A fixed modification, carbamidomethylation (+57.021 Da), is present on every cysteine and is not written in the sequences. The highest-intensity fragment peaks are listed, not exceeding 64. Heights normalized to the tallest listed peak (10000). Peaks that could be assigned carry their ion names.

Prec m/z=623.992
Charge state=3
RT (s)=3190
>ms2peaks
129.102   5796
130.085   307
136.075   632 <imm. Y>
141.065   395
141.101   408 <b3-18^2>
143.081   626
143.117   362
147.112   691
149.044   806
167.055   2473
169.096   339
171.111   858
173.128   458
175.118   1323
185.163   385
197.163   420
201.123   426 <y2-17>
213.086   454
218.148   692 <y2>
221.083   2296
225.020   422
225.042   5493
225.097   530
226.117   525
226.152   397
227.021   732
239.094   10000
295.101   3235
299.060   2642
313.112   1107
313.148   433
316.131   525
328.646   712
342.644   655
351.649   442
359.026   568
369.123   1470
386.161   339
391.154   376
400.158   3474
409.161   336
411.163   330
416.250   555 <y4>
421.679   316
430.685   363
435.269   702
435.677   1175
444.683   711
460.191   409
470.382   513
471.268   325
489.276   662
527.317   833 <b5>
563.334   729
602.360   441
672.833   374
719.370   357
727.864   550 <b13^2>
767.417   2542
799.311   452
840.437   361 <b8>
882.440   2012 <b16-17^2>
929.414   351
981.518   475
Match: KLGLDPDTISHYNPTKA - good, 90%
Mods: none
Elemental formula: C83H132N22O27
Organism: Nitrospira moscoviensis
Measured neutral mass: 1868.954 Da
Stretches of unproven order: K1-D5, P6-T8, I9-N13, P14-T15, K16-A17

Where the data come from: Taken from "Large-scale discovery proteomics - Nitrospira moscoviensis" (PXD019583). Organism of origin: Nitrospira moscoviensis. Cleavage enzyme: trypsin. Tandem mass spectra were obtained on Q Exactive.